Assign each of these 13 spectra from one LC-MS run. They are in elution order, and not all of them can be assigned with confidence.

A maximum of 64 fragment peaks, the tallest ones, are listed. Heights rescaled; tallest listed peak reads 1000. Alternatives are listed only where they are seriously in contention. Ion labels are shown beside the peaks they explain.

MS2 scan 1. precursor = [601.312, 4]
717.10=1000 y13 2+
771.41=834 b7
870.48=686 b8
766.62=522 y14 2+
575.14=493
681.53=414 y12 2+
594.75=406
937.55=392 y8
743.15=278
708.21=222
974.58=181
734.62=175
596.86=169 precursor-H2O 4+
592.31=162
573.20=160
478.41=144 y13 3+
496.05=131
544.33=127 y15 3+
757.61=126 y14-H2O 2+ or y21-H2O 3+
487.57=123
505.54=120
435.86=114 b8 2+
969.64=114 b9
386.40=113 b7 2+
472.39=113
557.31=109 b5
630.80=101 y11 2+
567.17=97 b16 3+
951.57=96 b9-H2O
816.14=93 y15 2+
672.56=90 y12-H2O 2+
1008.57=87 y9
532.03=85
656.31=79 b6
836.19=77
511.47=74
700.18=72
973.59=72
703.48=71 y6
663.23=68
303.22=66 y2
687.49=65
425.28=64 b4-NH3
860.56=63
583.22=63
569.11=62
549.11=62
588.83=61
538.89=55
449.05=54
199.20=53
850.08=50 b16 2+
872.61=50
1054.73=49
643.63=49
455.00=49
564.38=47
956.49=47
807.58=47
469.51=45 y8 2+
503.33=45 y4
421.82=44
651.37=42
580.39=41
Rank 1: LRDGDVDVVATDHAPHTVAEKR with an M+1 precursor
Confidence: 99%
Order not fixed by the main ion series: L1-D5, D12-H13, P15-H16, T17-V18, A19-E20, K21-R22

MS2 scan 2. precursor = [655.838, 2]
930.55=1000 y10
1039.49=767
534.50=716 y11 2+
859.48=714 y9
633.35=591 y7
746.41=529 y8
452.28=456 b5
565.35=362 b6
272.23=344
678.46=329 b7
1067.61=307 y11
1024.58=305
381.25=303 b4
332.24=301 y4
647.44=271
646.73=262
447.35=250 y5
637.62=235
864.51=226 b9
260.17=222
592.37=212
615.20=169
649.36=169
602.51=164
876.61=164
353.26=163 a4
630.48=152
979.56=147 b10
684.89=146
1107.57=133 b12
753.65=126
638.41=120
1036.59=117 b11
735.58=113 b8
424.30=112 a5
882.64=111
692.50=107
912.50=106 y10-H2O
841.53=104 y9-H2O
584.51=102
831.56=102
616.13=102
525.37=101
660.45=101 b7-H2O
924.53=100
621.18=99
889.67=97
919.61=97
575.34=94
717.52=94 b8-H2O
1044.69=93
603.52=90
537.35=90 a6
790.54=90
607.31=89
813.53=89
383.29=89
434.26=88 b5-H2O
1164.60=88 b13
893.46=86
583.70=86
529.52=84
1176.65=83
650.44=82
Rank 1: GSVHALLGEN(+0.98)GAGK
Confidence: 99%
Order not fixed by the main ion series: G1-V3

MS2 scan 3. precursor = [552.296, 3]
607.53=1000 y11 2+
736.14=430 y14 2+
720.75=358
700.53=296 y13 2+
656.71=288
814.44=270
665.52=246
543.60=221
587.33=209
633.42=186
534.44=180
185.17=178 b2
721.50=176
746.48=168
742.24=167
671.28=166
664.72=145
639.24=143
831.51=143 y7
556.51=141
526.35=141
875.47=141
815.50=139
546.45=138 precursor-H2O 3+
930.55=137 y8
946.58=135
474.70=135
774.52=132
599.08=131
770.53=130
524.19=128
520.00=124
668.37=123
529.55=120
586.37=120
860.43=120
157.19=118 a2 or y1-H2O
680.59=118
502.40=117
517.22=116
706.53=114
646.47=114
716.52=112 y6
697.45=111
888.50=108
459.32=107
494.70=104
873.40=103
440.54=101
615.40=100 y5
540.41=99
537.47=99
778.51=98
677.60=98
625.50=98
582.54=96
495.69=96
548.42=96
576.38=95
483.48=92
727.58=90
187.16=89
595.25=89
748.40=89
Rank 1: ALAADPDAVDTK(+57.02)AAIR
Confidence: 60%
Close rivals: ALAADPDAVD(+57.02)TKAAIR, 5%; none of these, 35%
Too few site-determining ions to place the modification firmly.

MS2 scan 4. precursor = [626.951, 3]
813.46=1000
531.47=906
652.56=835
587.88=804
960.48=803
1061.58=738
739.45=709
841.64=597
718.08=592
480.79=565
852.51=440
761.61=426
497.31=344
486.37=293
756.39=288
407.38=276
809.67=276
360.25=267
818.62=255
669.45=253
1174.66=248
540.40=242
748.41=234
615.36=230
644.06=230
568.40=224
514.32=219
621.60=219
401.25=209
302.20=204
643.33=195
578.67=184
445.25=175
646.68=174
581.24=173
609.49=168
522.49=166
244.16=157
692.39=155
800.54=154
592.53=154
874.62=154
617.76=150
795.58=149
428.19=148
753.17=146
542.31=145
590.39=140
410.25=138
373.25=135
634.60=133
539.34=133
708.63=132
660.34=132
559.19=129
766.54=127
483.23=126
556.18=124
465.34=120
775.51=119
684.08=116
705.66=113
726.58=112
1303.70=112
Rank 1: unassigned

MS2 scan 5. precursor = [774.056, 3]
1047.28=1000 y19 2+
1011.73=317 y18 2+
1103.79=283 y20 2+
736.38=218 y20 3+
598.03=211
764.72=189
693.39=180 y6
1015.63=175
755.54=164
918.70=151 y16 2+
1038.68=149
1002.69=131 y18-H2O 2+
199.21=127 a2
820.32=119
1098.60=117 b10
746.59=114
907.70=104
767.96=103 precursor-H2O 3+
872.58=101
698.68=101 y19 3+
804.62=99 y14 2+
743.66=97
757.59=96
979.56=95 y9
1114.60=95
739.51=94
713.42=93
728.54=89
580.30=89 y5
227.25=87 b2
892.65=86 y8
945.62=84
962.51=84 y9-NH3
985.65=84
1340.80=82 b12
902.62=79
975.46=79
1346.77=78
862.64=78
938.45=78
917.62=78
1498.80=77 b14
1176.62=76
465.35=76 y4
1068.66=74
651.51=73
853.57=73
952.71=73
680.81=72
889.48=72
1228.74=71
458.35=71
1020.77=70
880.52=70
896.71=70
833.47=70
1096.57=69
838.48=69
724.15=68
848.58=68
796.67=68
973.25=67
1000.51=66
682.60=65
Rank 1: ILAGEIDRDDLESAKLDAC(+57.02)SK with an M+1 precursor
Confidence: 99%
Order not fixed by the main ion series: G4-E5, I6-D7, R8-D10, L11-E12, A18-K21

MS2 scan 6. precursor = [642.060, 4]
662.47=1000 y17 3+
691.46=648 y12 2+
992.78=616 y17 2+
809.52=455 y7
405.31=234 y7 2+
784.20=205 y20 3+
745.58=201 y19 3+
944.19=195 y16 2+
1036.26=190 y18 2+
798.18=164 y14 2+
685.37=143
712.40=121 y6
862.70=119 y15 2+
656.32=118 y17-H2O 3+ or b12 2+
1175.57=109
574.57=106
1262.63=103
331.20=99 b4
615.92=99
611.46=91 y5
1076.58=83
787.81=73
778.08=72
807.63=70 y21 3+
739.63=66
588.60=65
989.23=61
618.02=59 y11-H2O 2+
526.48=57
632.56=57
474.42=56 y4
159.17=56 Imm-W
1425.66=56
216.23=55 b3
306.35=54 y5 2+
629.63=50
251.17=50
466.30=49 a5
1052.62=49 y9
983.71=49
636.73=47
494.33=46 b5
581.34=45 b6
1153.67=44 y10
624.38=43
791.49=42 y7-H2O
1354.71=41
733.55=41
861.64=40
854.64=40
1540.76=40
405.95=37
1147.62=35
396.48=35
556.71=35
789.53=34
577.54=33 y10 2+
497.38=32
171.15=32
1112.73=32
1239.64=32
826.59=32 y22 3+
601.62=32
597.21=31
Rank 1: SGADYSPYEGREVTGWPTHTVVR with an M+1 precursor
Confidence: 99%
Order not fixed by the main ion series: G10-R11, E12-V13, G15-W16, T20-R23

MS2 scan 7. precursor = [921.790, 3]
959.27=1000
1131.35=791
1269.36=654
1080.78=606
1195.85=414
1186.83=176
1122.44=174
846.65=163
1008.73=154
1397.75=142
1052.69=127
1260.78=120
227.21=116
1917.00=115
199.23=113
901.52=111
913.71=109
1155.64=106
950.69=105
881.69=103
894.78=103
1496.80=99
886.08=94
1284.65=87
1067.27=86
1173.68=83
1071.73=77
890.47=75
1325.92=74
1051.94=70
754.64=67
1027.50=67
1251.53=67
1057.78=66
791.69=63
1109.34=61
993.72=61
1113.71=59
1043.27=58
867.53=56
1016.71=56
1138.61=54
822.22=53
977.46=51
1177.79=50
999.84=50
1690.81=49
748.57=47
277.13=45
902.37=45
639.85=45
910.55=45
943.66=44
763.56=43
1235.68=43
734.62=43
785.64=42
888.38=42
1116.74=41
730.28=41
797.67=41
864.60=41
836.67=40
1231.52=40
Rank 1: no reliable match

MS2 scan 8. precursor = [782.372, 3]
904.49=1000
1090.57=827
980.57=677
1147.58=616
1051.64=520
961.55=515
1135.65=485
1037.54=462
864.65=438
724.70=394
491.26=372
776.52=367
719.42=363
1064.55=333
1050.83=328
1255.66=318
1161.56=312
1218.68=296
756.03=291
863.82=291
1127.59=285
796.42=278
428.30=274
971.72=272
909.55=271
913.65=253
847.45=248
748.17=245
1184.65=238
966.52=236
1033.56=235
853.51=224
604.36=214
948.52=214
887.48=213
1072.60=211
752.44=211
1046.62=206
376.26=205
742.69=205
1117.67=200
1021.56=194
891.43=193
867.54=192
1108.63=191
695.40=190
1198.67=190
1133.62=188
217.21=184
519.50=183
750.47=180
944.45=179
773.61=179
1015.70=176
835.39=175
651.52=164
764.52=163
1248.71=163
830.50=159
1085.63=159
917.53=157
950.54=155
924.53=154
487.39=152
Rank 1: unidentified

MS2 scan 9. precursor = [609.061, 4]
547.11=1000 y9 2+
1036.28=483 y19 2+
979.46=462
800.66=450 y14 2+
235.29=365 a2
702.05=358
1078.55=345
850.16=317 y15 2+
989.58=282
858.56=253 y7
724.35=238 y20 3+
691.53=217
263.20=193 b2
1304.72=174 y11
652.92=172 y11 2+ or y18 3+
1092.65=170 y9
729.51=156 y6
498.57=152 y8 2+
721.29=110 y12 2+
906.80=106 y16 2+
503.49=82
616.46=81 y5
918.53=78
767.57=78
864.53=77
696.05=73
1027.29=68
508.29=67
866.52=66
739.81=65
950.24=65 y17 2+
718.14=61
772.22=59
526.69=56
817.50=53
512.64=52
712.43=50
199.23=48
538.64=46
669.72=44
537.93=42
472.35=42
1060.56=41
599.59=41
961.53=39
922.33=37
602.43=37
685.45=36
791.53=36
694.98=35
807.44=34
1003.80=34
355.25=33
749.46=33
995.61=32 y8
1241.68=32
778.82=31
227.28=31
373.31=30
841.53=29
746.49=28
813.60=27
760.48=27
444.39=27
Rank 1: VYVN(+0.98)GSLVGTHPDPHELAEQIR with an M+1 precursor
Confidence: 90%
Order not fixed by the main ion series: V1-Y2, N4-G5, G9-T10, P12-D13, A18-R22

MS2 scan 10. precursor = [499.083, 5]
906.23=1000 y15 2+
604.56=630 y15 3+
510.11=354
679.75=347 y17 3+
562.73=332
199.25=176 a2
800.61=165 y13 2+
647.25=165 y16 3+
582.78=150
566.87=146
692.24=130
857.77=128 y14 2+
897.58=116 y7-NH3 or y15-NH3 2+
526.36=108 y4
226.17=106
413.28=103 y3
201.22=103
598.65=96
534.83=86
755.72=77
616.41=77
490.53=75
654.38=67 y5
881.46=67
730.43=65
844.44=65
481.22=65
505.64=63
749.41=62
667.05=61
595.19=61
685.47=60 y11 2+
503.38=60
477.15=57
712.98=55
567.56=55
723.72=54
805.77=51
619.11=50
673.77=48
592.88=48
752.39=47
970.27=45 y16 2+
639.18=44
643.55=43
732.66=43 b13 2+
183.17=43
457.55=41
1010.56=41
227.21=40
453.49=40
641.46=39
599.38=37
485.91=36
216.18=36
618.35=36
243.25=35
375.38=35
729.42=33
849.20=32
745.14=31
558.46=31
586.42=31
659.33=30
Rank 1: LIEVPKPNTEGREIIFQIHTR with an M+1 precursor
Confidence: 98%
Order not fixed by the main ion series: L1-V4, T9-E10, G11-E13, I14-F16, H19-R21

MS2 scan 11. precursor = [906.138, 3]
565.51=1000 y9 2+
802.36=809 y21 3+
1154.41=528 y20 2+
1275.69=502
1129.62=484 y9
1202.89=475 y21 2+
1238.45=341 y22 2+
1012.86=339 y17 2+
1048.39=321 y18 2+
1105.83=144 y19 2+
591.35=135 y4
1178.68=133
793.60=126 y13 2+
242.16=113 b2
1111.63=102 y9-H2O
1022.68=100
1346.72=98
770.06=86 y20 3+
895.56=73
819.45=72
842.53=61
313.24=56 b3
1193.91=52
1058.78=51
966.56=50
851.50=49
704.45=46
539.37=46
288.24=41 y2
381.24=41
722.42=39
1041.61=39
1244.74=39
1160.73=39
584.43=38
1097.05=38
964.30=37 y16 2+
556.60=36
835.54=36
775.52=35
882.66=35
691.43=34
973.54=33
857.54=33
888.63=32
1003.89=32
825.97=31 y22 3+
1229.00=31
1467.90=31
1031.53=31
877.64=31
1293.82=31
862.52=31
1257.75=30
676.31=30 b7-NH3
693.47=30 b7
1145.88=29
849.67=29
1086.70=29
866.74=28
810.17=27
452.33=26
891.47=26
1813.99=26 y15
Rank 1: IQAPPDAPLLDLVEDPRAVDC(+57.02)E(+14.02)IR
Confidence: 75%
Close rivals: IQAPPDAPLLDLVEDPR(+14.02)AVDC(+57.02)EIR, 10%; IQAPPDAPLLDLVEDPRAVD(+14.02)C(+57.02)EIR, 5%; none of these, 10%
Too few site-determining ions to place the modification firmly.

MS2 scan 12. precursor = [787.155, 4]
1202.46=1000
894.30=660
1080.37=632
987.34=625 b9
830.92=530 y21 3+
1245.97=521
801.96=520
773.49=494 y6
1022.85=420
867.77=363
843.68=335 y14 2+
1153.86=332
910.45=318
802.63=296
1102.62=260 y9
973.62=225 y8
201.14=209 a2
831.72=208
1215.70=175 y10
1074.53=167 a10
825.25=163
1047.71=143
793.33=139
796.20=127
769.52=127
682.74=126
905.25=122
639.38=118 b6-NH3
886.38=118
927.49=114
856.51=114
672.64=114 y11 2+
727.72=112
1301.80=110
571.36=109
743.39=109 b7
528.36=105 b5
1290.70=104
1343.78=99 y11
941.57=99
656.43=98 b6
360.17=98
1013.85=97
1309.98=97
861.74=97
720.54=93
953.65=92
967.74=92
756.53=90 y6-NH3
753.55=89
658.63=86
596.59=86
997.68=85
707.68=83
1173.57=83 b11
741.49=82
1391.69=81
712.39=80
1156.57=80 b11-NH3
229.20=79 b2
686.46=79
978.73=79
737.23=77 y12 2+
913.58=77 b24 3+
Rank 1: DLGNQQSPFDAWVTLQ(+0.98)KLESLPLRMEK with an M+1 precursor
Confidence: 65%
Close rivals: DLGN(+0.98)QQSPFDAWVTLQKLESLPLRMEK with an M+1 precursor, 10%; DLGNQQ(+0.98)SPFDAWVTLQKLESLPLRMEK with an M+1 precursor, 5%; none of these, 20%

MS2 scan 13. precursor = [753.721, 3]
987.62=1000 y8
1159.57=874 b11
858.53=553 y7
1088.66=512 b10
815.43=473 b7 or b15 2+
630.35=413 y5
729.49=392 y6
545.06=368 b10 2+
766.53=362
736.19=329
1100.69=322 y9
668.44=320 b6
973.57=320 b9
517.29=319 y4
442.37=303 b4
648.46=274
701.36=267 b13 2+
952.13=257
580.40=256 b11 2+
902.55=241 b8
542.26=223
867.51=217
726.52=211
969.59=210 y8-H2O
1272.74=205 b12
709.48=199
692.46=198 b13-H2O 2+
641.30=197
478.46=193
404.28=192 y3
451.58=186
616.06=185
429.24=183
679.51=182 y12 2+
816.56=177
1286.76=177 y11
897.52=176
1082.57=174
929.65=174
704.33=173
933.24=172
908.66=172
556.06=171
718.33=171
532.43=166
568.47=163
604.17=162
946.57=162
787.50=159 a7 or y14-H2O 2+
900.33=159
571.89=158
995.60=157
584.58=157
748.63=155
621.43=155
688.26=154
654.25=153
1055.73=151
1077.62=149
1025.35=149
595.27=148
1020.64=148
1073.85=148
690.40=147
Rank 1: DGRLPEFSADAIEEVILE(+57.02)AK
Confidence: 70%
Close rivals: none of these, 30%

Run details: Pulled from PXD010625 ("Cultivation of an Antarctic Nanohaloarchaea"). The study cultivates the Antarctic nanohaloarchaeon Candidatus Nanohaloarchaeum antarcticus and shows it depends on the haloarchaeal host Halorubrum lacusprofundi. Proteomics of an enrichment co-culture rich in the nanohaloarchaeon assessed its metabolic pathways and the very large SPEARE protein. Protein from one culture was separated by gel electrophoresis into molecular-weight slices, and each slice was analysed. Sample conditions: run type: fraction series; organism: Candidatus Nanohaloarchaeum antarcticus with Halorubrum lacusprofundi (enrichment co-culture); material: cells (whole cell protein extract); extract: SDS-PAGE gel slice, in-gel trypsin digest; fraction: gel slice 52-95 kDa. The proteins were cleaved with trypsin. What were the spectra measured on? Orbitrap Fusion Lumos. The fragment scans are low resolution (about ±0.5 m/z).